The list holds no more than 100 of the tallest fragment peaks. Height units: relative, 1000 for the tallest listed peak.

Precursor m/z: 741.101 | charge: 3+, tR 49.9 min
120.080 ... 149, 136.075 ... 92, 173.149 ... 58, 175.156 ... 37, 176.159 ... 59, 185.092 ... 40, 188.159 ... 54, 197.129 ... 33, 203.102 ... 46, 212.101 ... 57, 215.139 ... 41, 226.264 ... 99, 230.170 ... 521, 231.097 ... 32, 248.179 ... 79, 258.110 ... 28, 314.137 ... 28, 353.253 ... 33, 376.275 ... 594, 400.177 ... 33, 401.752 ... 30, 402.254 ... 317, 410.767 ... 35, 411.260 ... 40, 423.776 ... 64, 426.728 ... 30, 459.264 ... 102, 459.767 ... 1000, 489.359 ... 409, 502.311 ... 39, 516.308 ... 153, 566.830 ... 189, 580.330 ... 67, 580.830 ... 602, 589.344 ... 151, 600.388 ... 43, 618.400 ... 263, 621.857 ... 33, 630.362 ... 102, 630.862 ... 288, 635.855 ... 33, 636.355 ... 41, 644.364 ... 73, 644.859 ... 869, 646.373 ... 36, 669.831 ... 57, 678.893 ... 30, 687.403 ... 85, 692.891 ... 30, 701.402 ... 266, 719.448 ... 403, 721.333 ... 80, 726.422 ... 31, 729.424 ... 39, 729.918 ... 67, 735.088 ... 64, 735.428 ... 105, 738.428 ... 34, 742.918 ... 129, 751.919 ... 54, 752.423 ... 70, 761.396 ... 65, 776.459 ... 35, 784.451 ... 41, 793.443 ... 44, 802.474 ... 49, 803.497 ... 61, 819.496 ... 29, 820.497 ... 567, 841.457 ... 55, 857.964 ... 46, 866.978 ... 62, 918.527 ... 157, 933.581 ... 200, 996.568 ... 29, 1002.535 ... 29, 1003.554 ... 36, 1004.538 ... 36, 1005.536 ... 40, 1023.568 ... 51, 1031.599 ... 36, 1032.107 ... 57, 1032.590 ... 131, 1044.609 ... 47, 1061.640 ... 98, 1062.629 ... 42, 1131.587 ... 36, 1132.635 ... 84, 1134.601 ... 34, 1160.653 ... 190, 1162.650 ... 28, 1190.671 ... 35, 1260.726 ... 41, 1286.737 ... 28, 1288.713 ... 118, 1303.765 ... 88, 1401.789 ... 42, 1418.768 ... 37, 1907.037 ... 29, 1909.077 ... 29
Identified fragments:
376.28 → y1 +K(+229.16)
489.36 → y2 +I
618.40 → y3 +E
719.45 → y4 +T
820.50 → y5 +T
933.58 → y6 +L
1061.64 → y7 +Q
1190.67 → y8 +E
1303.77 → y9 +L
803.50 → b3 +(+229.16)-TK(+229.16)D
402.25 → b3 2+
918.53 → b4 +D
459.77 → b4 2+
1031.60 → b5 +L
516.31 → b5 2+
1160.65 → b6 +E
580.83 → b6 2+
1288.71 → b7 +Q
644.86 → b7 2+
1401.79 → b8 +L
701.40 → b8 2+
751.92 → b9 2+ +T
866.98 → b11 2+ +TE
600.39 → y3-H2O
1044.61 → y7-NH3
1286.74 → y9-NH3
635.86 → b7-H2O 2+
692.89 → b8-NH3 2+
742.92 → b9-H2O 2+
793.44 → b10-H2O 2+
857.96 → b11-H2O 2+
735.09 → p-H2O 3+
735.43 → p-NH3 3+
185.09 → internal TT-H2O
197.13 → internal LT-H2O
203.10 → internal TT
215.14 → internal LT
231.10 → internal TE
230.17 → tag ion
636.36 → b7-H2O 2+ isotope
752.42 → b9 2+ isotope
Best match: (+229.16)-TK(+229.16)DDLEQLTTEIK(+229.16) (99%)
Mods: a TMT 6/10/11-plex tag on the N-terminus, a TMT 6/10/11-plex tag on K2 and a TMT 6/10/11-plex tag on K13 | Calculated monoisotopic mass: 2220.2822 Da | Explained intensity: 69% | Bond coverage: 10 of 12 | Protein match: Syntaxin-3 (STX3, Q13277) | Residues: 73-85 | Stretches of unproven order: T1-D3

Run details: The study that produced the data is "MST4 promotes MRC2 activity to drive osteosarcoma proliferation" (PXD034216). Sample: Homo sapiens. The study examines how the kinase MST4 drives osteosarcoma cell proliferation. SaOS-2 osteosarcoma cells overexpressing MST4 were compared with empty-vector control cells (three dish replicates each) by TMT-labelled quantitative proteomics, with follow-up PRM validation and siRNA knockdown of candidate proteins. Proteins were digested with trypsin. These are HCD spectra acquired on Orbitrap Fusion.